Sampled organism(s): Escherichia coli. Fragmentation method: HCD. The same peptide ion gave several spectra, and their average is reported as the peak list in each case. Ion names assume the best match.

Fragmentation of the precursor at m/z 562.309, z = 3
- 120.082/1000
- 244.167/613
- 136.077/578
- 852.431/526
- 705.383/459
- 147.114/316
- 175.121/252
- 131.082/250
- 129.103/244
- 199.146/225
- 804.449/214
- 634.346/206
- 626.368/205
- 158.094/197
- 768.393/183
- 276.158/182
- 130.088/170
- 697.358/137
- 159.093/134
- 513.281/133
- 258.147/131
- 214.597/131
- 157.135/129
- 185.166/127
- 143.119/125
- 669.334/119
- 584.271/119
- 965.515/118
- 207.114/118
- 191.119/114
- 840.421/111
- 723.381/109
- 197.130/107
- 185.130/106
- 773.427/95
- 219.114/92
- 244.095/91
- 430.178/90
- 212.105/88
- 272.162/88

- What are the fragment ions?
  129.103 y1-H2O | 130.088 y1-NH3 | 147.114 y1 | 157.135 a2 | 185.130 b2 | 258.147 y2-H2O | 276.158 y2 | 584.271 int PNGSEV | 634.346 y6 | 705.383 y7 | 768.393 b8 | 804.449 y8

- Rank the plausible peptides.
  IAPNGSEVLVAASTVEK [firm]